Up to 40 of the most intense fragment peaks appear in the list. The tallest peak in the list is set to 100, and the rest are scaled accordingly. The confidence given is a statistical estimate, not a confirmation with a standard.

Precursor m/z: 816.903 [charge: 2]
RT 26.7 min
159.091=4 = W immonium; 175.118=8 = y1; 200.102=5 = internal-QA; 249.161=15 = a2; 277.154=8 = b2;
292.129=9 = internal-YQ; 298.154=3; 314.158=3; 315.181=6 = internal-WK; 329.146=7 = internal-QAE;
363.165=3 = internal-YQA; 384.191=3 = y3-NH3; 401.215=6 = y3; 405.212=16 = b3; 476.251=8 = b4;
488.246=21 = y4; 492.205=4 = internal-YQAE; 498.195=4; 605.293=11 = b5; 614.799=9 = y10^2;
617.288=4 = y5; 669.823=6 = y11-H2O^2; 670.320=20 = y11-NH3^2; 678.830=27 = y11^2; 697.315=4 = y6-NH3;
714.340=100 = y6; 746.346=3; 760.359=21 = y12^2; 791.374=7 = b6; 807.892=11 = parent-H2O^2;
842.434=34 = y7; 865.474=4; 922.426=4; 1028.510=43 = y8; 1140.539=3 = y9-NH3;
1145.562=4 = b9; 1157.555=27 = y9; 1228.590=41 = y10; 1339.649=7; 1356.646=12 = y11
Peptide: LYQAEWKPESPER (confidence 99%)
PTMs: none
Calculated monoisotopic mass: 1631.7944 Da
Bonds covered: 11 of 12
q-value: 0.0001
Measured neutral mass: 1631.791 Da
Residues whose order the peaks leave open: P11-E12

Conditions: The specimen is from Arabidopsis thaliana. The enzyme used for digestion was trypsin. Run on Q Exactive.